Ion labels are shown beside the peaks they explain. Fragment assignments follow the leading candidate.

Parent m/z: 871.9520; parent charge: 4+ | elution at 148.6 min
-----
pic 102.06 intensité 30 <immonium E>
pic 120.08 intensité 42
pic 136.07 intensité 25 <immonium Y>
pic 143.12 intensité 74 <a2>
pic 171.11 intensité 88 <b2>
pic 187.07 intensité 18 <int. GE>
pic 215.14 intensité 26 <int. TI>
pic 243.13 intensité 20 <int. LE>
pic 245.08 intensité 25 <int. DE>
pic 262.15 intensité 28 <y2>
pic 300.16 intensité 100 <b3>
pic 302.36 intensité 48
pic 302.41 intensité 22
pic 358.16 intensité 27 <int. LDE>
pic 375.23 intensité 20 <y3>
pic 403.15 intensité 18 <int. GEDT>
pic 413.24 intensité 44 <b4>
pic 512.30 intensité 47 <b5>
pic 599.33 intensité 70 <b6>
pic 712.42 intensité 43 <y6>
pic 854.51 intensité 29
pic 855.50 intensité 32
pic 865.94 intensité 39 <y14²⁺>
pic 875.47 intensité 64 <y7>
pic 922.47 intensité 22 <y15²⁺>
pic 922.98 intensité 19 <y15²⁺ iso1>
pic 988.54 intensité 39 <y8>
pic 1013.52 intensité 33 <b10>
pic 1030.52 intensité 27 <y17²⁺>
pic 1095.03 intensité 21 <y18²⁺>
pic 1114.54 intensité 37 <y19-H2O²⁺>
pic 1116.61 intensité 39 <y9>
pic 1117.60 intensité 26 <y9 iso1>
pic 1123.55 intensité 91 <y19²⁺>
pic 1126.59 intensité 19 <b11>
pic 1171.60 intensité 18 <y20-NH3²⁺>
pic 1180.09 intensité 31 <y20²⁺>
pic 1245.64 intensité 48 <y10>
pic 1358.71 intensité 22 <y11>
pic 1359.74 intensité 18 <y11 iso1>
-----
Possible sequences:
1. GLEIVSGLDELLGEDTIDQELEQLYLSHLSR - 99%
Chemical formula: C152H246N38O55
Calculated mass: 3483.7621 Da
Share of listed intensity explained: 88%
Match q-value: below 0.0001
Residues whose order the peaks leave open: G1-L2, G7-E10, D15-T16, D18-E20, L26-H28, S30-R31

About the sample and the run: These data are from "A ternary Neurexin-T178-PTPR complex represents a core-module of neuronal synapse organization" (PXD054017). The study covers Mus musculus and Rattus norvegicus. Conditions of this sample: material: brain membrane fraction; treatment: none (input membranes); method: Q Exactive HF-X, HCD top25. The protein sample was treated with trypsin for digestion. Fragmentation type: HCD.